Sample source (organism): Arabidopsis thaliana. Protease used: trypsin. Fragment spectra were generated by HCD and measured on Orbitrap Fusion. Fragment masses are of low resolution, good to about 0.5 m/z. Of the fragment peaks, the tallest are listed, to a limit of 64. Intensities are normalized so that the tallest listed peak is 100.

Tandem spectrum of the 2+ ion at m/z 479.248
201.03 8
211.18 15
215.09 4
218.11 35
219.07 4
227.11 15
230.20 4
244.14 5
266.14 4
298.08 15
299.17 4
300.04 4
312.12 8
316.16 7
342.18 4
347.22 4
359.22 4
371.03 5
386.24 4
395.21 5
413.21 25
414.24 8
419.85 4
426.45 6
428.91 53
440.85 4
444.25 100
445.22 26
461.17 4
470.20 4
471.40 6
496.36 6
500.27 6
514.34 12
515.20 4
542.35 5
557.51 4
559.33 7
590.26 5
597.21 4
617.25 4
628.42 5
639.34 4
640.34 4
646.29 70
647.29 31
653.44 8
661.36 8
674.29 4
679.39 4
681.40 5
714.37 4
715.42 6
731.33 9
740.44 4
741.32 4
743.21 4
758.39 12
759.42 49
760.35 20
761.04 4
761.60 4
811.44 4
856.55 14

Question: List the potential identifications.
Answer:
#1 TPISDPEAK (0.99)

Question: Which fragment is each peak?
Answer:
m/z 218.11: y2
m/z 312.12: b3
m/z 347.22: y3
m/z 428.91: y8²⁺
m/z 444.25: y4
m/z 445.22: y4 isotope
m/z 496.36: b5-H2O
m/z 514.34: b5
m/z 515.20: b5 isotope
m/z 559.33: y5
m/z 646.29: y6
m/z 647.29: y6 isotope
m/z 740.44: b7
m/z 759.42: y7
m/z 760.35: y7 isotope
m/z 811.44: b8
m/z 856.55: y8

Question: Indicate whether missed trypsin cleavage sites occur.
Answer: Missed sites: 0.

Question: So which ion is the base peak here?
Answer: The ion at m/z 444.25 is y4, corresponding to the last 4 residues (PEAK), charge 1+.

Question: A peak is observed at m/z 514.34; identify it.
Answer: Ion b5 is the peak at m/z 514.34: the first 5 residues (TPISD), charge 1+.